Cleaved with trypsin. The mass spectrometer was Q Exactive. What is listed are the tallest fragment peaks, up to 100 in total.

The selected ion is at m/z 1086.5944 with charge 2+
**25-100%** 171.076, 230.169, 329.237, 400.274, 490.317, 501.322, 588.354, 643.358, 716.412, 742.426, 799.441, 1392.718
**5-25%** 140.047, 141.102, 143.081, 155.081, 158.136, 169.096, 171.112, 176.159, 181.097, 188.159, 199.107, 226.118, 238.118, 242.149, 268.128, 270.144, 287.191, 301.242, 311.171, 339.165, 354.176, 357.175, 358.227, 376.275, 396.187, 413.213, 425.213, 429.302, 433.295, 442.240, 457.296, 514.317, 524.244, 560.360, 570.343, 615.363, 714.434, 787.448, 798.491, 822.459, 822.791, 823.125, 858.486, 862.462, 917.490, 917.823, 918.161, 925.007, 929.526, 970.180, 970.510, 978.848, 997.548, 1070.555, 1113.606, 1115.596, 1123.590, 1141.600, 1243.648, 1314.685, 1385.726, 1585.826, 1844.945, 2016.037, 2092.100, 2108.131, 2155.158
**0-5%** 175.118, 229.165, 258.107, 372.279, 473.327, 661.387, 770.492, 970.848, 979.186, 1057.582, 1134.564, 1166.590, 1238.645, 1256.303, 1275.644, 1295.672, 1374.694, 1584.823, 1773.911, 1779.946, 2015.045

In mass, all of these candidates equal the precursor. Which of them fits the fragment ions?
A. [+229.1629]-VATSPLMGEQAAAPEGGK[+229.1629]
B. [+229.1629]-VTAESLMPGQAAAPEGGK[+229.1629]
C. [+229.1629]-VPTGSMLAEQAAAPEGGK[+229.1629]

The answer is A.

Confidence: secure
Peak identities:
ion	m/z
whole tag	230.169
a1+	301.242
int(AAAP)	311.171
b1+	329.237
int(ATSP)	357.175
a2+	372.279
y1+	376.275
b2+	400.274
y2+	433.295
a3+	473.327
y3+	490.317
b3+	501.322
a4+	560.360
b4-H2O+	570.343
b4+	588.354
y5+	716.412
a6+	770.492
y6+	787.448
b6+	798.491
y7+	858.486
b7+	929.526
y9+	1057.582
b9+	1115.596
b10+	1243.648
b11+	1314.685
y12+	1374.694
b12+	1385.726
y14+	1584.823